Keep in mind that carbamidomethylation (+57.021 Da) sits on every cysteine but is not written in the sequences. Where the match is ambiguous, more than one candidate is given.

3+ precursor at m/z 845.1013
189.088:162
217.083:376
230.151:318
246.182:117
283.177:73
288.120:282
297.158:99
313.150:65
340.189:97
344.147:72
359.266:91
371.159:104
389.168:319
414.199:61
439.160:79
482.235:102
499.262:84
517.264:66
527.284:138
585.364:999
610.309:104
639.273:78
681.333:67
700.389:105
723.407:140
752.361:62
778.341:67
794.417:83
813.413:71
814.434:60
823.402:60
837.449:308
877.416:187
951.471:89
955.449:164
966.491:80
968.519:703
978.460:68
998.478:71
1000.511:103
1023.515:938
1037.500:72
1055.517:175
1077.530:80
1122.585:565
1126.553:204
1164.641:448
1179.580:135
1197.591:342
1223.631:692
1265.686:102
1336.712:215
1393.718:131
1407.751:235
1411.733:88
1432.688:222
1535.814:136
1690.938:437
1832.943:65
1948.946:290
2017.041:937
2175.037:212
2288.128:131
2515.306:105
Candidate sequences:
#1 SEATKPAQGQGAALTVGEHDPELVK (99%)
Formula: C108H177N31O39
Calculated monoisotopic mass: 2532.2820 Da
Precursor error: +0.0 ppm
Backbone bonds with an ion: 18 of 24
Organism: Streptomyces rimosus
Ion assignments: 585.36 is y5, 1023.52 is y9, 2017.04 is y20, 1223.63 is y11, 1122.59 is y10, 217.08 is b2, 1197.59 is b13, 389.17 is b4, 230.15 is int(TK), 837.45 is y7, 1948.95 is b20, 288.12 is b3, 1407.75 is y13, 1336.71 is y12, 2175.04 is b22, 1126.55 is b12, 1055.52 is b11, 189.09 is a2, 1535.81 is y15, 1179.58 is b13-H2O, 2288.13 is b23, 1393.72 is b15-H2O, 246.18 is y2, 700.39 is y6, 371.16 is b4-H2O, 1000.51 is y20-NH3²⁺, 482.24 is int(PAQGQ), 297.16 is int(PAQ), 340.19 is int(PEL), 359.27 is y3, 1411.73 is b15, 966.49 is y8, 439.16 is int(GEHD), 1037.50 is b11-H2O, 813.41 is b8, 517.26 is b5

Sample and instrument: Organism of origin: Streptomyces rimosus subsp. rimosus. Recorded for this sample: material: cells. Digested with trypsin. Note that the instrument was Q Exactive HF. Fragment m/z values are singly charged equivalents where a charge could be assigned, and as recorded otherwise.